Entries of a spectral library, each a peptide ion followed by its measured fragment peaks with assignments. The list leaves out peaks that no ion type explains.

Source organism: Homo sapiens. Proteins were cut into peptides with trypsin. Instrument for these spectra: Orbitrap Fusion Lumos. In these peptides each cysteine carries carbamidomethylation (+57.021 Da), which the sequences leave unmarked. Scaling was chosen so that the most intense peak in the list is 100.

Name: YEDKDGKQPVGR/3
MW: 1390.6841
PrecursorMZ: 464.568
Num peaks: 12
136.075 85 Imm-Y
175.119 13 y1
232.140 24 y2
265.117 35 a2
293.114 11 b2
428.261 100 y4
482.724 8 b8^2+
539.293 13 y5-17
550.301 17 y10^2+
556.318 11 y5
741.432 11 y7
836.379 23 b7
Confidence: confident, 99%